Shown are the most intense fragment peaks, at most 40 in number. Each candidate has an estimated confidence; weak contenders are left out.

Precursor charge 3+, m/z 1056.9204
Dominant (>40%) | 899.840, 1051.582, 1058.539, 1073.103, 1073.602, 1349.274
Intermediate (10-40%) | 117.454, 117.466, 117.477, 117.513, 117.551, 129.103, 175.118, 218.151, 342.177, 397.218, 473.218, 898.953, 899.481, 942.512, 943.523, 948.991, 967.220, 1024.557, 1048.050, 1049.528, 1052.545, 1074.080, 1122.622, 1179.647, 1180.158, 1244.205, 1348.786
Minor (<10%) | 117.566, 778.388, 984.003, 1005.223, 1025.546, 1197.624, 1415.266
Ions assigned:
m/z 175.118: y1 +R
m/z 1073.103: y21++
m/z 1122.622: y22++ +V
m/z 1179.647: y23++ +N
m/z 1348.786: y26++ +PLK
m/z 342.177: b4
m/z 473.218: b5 +M
m/z 1024.557: b10
m/z 397.218: b8-H2O++
m/z 129.103: a2
m/z 1073.602: y21++ isotope
m/z 1180.158: y23++ isotope
Shortlist:
1) VGNAMPLKNVPLGTSVHNIEIRPGSGGKVAR [uncertain]
Measured neutral mass: 3167.739 Da

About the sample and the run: The analysed material came from Akkermansia muciniphila ATCC BAA-835. Sample conditions: strain: MucT (ATCC BAA-835); material: cells; medium: basal medium; treatment: vehicle control; time: 12 h. The protein sample was treated with trypsin for digestion. Spectra were acquired by HCD fragmentation; the instrument was Orbitrap Exploris 480.